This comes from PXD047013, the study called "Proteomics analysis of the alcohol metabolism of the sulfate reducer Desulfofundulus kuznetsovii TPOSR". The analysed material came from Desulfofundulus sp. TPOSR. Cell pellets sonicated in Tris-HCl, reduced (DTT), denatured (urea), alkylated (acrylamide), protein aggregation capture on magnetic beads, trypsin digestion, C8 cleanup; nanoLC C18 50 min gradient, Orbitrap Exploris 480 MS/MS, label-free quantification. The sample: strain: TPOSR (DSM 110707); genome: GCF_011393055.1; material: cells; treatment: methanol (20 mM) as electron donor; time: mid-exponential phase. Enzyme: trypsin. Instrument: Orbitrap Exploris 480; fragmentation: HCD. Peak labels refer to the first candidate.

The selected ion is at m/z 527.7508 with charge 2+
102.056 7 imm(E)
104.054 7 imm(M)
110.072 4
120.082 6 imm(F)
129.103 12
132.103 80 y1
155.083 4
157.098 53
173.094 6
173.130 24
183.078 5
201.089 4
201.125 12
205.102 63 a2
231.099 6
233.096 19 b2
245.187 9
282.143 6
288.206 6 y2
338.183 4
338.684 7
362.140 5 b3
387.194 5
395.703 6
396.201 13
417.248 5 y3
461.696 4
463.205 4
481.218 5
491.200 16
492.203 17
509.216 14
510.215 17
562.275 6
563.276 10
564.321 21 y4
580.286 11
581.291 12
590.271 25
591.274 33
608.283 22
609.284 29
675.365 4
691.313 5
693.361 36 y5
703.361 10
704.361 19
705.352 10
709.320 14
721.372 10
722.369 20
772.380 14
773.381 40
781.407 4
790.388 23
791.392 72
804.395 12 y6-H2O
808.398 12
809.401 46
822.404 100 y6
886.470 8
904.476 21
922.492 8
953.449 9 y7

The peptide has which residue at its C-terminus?
The residue is leucine or isoleucine (L/I).

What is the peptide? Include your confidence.
TMEEFERL [99%]

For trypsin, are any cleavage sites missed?
Missed cleavage count: 1; located after R7.